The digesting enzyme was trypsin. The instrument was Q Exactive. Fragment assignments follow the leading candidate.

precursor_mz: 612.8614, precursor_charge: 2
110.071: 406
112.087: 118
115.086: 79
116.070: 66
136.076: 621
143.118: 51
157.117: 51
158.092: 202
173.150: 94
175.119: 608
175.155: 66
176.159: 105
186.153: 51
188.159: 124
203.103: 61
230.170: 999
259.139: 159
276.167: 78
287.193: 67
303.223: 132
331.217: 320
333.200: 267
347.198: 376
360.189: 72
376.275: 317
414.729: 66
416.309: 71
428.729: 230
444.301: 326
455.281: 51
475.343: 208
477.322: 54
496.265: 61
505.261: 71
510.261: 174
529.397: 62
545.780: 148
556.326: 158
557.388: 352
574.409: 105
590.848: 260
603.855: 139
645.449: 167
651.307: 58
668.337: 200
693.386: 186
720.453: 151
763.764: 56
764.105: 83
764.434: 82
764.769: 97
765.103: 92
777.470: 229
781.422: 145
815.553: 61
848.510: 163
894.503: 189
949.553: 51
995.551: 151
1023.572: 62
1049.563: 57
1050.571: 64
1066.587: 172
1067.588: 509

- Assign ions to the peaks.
  230.170 tag ion
136.076 immonium Y
175.119 y1+
557.388 b3+
444.301 b2+
331.217 b1+
158.092 y1-NH3+
668.337 y6+
894.503 y8+
720.453 b4+
781.422 y7+
603.855 precursor-H2O++
303.223 a1+
112.087 immonium R-NH3
416.309 a2+
529.397 a3+
651.307 y6-NH3+

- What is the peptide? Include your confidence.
  - (+229.16)-TLIYAATSR - 90%
- (+229.16)-TLIYAASTR - 10%
The order of two neighbouring residues is in doubt.

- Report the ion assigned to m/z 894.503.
  m/z 894.503 corresponds to y8+, i.e. the last 8 residues (LIYAATSR), charge 1+.

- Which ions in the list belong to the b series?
  b1, b2, b3 and b4.

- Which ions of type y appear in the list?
  y1, y6, y7 and y8.

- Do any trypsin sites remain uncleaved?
  None.